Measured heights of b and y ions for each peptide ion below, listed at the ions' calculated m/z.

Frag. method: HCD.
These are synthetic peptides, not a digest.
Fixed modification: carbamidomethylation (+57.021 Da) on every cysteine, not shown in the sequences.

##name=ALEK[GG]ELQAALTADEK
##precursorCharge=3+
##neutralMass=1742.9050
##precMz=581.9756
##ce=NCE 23
# m/z (Th)	Intensity	Ion
147.11	3	y1
185.13	48	b2
276.16	11	y2
314.17	10	b3
338.68	13	y6^2
374.20	3	y7^2
391.18	8	y3
399.72	12	b6^2
409.72	6	y8^2
462.22	22	y4
463.75	41	b7^2
473.75	14	y9^2
499.27	39	b8^2
530.29	6	y10^2
534.79	34	b9^2
556.31	9	b4
563.27	88	y5
591.33	13	b10^2
594.81	3	y11^2
641.85	10	b11^2
676.35	97	y6
685.35	18	b5
715.88	32	y12^2
747.39	72	y7
780.40	100	y13^2
798.44	22	b6
818.43	89	y8
836.94	5	y14^2
926.49	15	b7
946.48	13	y9
997.53	11	b8
1068.57	21	b9
1188.61	3	y11

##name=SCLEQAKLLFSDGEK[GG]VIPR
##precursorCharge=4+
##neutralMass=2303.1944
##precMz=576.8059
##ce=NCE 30
# m/z (Th)	Intensity	Ion
175.12	12	y1
248.07	77	b2
272.17	100	y2
361.15	10	b3
363.73	26	y5^2
385.26	66	y3
428.26	4	y6^2
456.77	22	y7^2
465.74	4	b8^2
484.32	90	y4
490.20	6	b4
514.28	8	y8^2
522.28	5	b9^2
557.80	13	y9^2
605.68	9	y15^3
618.26	4	b5
631.33	23	y10^2
648.69	46	y16^3
686.38	78	y17^3
687.87	10	y11^2
689.29	9	b6
726.46	27	y5
739.73	11	y18^3
744.41	8	y12^2
808.46	8	y13^2
817.39	6	b7
843.98	13	y14^2
855.50	5	y6
908.01	13	y15^2
912.53	13	y7
930.47	16	b8
972.53	10	y16^2
1027.55	8	y8
1043.56	11	b9
1114.59	9	y9
1261.65	4	y10

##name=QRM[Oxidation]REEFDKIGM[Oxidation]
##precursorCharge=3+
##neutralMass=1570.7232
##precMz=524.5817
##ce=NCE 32
# m/z (Th)	Intensity	Ion
166.05	74	y1
223.07	77	y2
285.17	5	b2
294.66	4	b4^2
336.16	8	y3
359.18	5	b5^2
363.68	3	y6^2
423.70	13	b6^2
464.25	10	y4
554.75	73	b8^2
570.77	6	y9^2
579.28	16	y5
618.79	100	b9^2
675.34	38	b10^2
703.85	36	b11^2
726.35	13	y6
855.39	4	y7